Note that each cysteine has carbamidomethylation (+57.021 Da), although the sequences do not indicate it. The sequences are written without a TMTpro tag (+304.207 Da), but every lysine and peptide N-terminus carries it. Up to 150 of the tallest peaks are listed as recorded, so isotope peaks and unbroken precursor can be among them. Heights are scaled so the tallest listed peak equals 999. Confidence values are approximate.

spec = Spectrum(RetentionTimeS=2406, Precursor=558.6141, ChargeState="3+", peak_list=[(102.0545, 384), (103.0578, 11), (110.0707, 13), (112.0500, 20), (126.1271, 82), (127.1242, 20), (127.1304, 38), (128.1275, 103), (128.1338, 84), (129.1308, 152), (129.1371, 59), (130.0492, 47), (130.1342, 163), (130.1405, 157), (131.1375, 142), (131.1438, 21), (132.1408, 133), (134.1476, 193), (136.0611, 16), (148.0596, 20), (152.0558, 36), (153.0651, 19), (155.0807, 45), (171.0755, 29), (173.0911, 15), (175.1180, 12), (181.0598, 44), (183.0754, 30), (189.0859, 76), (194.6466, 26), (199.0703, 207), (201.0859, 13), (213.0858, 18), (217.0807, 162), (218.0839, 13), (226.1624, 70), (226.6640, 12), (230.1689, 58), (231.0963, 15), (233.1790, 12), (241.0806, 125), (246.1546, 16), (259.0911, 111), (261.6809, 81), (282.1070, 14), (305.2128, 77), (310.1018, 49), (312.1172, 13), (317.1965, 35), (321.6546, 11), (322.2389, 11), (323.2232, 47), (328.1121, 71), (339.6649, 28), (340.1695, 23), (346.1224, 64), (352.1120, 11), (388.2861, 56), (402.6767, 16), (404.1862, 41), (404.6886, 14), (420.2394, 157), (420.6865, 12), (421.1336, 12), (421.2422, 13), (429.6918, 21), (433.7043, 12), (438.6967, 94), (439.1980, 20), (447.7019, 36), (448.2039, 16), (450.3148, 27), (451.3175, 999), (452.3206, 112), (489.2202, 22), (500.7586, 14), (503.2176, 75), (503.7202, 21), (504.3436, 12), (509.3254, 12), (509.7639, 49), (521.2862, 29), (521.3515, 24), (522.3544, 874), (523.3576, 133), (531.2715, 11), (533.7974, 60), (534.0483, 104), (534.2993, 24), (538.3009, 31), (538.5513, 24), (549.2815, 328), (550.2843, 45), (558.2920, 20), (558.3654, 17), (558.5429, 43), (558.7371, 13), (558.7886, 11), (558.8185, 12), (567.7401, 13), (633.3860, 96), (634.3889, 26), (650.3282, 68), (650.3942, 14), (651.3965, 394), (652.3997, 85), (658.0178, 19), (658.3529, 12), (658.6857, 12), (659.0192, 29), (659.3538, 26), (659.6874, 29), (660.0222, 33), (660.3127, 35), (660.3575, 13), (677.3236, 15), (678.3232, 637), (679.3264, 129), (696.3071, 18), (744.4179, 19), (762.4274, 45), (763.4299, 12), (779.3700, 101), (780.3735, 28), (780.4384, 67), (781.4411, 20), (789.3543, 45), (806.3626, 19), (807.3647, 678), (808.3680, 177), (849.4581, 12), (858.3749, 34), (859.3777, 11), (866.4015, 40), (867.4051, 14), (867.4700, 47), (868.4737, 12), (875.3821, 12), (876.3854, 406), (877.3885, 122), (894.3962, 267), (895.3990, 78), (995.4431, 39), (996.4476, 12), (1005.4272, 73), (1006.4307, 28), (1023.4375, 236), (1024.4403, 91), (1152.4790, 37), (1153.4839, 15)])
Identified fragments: 102.0545 [imm. E] | 103.0578 [imm. E iso1] | 126.1271 [reporter] | 127.1242 [reporter] | 127.1304 [reporter] | 128.1275 [reporter] | 128.1338 [reporter] | 129.1308 [reporter] | 129.1371 [reporter] | 130.1342 [reporter] | 130.1405 [reporter] | 131.1375 [reporter] | 131.1438 [reporter] | 132.1408 [reporter] | 134.1476 [reporter] | 173.0911 [internal-EA-CO] | 183.0754 [internal-EA-H2O] | 189.0859 [internal-ES-CO] | 199.0703 [internal-ES-H2O] | 201.0859 [internal-EA] | 217.0807 [internal-ES] | 218.0839 [internal-ES iso1] | 226.1624 [y1++] | 226.6640 [y1++ iso1] | 231.0963 [internal-EE-CO] | 241.0806 [internal-EE-H2O] | 259.0911 [internal-EE] | 261.6809 [y2++] | 305.2128 [cleaved tag] | 317.1965 [y3-H2O++] | 328.1121 [internal-EES-H2O] | 346.1224 [internal-EES] | 420.2394 [b1] | 421.2422 [b1 iso1] | 451.3175 [y1] | 452.3206 [y1 iso1] | 504.3436 [y2-H2O] | 521.2862 [a2] | 522.3544 [y2] | 523.3576 [y2 iso1] | 531.2715 [b2-H2O] | 549.2815 [b2] | 550.2843 [b2 iso1] | 633.3860 [y3-H2O] | 634.3889 [y3-H2O iso1] | 650.3282 [a3] | 651.3965 [y3] | 652.3997 [y3 iso1] | 660.3127 [b3-H2O] | 678.3232 [b3] | 679.3264 [b3 iso1] | 762.4274 [y4-H2O] | 763.4299 [y4-H2O iso1] | 779.3700 [a4] | 780.3735 [a4 iso1] | 780.4384 [y4] | 781.4411 [y4 iso1] | 789.3543 [b4-H2O] | 807.3647 [b4] | 808.3680 [b4 iso1] | 849.4581 [y5-H2O] | 866.4015 [a5] | 867.4051 [a5 iso1] | 867.4700 [y5] | 868.4737 [y5 iso1] | 876.3854 [b5-H2O] | 877.3885 [b5-H2O iso1] | 894.3962 [b5] | 895.3990 [b5 iso1] | 995.4431 [a6] | 996.4476 [a6 iso1] | 1005.4272 [b6-H2O] | 1006.4307 [b6-H2O iso1] | 1023.4375 [b6] | 1024.4403 [b6 iso1] | 1152.4790 [b7] | 1153.4839 [b7 iso1]
Plausible peptides:
1. DEEESEEAK 0.99
Mods: only the fixed ones; Chemical formula: C57[13C]14H114N12[15N]4O29; Precursor mass error: -5.0 ppm; Measured neutral mass: 1672.820 Da; Termini: one end was not made by the enzyme

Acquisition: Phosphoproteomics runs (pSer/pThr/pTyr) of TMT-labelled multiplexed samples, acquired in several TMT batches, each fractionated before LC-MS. The sample: fraction: 1. The proteins had been digested by trypsin. The method of fragmentation was HCD.